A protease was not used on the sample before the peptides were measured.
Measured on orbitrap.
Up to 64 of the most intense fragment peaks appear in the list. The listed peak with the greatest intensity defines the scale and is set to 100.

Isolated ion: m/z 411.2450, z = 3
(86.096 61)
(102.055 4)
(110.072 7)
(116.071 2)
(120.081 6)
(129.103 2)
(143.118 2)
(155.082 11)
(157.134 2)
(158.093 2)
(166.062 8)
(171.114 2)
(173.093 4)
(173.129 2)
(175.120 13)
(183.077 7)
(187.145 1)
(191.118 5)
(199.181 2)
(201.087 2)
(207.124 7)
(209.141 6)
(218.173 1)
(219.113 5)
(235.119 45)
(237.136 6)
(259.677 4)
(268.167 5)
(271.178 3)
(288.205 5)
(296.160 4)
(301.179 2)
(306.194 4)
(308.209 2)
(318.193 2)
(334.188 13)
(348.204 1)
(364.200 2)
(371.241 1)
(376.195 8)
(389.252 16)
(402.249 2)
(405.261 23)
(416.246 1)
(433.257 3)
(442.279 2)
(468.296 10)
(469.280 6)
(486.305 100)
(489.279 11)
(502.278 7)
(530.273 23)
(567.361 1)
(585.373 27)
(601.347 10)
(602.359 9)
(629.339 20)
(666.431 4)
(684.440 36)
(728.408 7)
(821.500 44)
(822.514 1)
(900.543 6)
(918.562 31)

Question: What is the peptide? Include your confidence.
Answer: EALPHVVPTLR (prob. 0.99)

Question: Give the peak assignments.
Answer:
m/z 86.096: imm L/I
m/z 102.055: a1
m/z 110.072: imm H
m/z 158.093: y1-NH3
m/z 173.093: a2
m/z 175.120: y1
m/z 183.077: b2-H2O
m/z 201.087: b2
m/z 207.124: PH-CO internal
m/z 209.141: HV-CO internal
m/z 235.119: PH internal
m/z 237.136: HV internal
m/z 271.178: y2-NH3
m/z 288.205: y2
m/z 296.160: b3-H2O
m/z 334.188: PHV internal
m/z 348.204: LPH internal
m/z 371.241: y3-H2O
m/z 389.252: y3
m/z 402.249: y7-H2O^2
m/z 433.257: PHVV internal
m/z 468.296: y4-H2O
m/z 469.280: y4-NH3
m/z 486.305: y4
m/z 530.273: b5-H2O
m/z 567.361: y5-H2O
m/z 585.373: y5
m/z 629.339: b6-H2O
m/z 666.431: y6-H2O
m/z 684.440: y6
m/z 728.408: b7-H2O
m/z 821.500: y7
m/z 900.543: y8-H2O
m/z 918.562: y8

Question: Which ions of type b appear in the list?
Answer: b2.

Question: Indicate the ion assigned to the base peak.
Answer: The m/z 486.305 peak is y4, meaning the last 4 residues (PTLR), charge 1+.